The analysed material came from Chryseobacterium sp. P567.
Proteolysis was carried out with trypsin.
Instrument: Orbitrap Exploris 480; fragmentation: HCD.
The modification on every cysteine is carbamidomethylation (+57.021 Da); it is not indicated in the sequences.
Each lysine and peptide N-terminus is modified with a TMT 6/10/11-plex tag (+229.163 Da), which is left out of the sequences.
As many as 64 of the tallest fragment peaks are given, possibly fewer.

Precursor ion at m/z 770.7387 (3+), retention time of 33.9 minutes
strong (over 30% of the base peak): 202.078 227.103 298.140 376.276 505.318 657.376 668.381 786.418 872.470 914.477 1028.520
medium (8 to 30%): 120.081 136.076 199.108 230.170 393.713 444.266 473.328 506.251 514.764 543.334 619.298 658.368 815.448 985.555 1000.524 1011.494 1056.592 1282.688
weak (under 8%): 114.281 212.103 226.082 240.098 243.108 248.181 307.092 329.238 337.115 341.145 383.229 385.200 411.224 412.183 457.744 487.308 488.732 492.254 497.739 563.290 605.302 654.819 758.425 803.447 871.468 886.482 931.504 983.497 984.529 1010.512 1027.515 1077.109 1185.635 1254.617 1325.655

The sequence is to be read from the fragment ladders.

In neutral form, the 3+ precursor at m/z 770.7387 has a mass of 2309.194 Da.

y series read C-terminus first; origin at water plus a proton (19.018):
y1 376.276: +357.258 = K(+229.16)
y2 505.318: +129.042 = E
y3 668.381: +163.063 = Y
y4 815.448: +147.067 = F
y5 872.470: +57.022 = G
y6 985.555: +113.085 = L/I
y7 1056.592: +71.037 = A
y8 1185.635: +129.043 = a gap consistent with E
y9 1282.688: +97.053 = P
Going from the last y ion to the whole peptide (MH+): 1027.51 = a gap of unknown composition

b ions: N-terminus first, starting mass one proton (1.007):
b1 329.238: +328.231 = V with the terminal +229.16
b2 444.266: +115.028 = D
b3 543.334: +99.068 = V
b4 657.376: +114.042 = N
b5 786.418: +129.042 = E
b6 914.477: +128.059 = Q
b7 1028.520: +114.043 = N
b9 1254.617: +226.097 = a mass that would fit E + P
b10 1325.655: +71.038 = A

What the steps support is VDVNEQNP[129.043]ALGFYEK; they leave the rest open. Mass does not tell L from I, so L stands for either.

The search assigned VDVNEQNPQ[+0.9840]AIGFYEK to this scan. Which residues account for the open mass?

129.043: Q[+0.9840], 129.043 by calculation
The peptide's calculated mass is 2309.195 Da.

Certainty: 0.99
Ion assignments: 120.08 (immonium F) | 136.08 (immonium Y) | 199.11 (internal-PQ[+0.9840]-CO) | 212.10 (internal-NP) | 227.10 (internal-PQ[+0.9840]) | 230.17 (whole tag) | 243.11 (internal-QN) | 298.14 (internal-PQ[+0.9840]A) | 329.24 (b_1+) | 341.15 (internal-NPQ[+0.9840]) | 376.28 (y_1+) | 411.22 (internal-PQ[+0.9840]AI) | 412.18 (internal-NPQ[+0.9840]A) | 444.27 (b_2+) | 487.31 (y_2-H2O+) | 505.32 (y_2+) | 543.33 (b_3+) | 657.38 (b_4+) | 668.38 (y_3+) | 758.43 (a_5+) | 786.42 (b_5+) | 815.45 (y_4+) | 872.47 (y_5+) | 886.48 (a_6+) | 914.48 (b_6+) | 985.56 (y_6+) | 1000.52 (a_7+) | 1010.51 (b_7-H2O+) | 1011.49 (b_7-NH3+) | 1028.52 (b_7+) | 1056.59 (y_7+) | 1185.64 (y_8+) | 1254.62 (b_9+) | 1282.69 (y_9+) | 1325.66 (b_10+)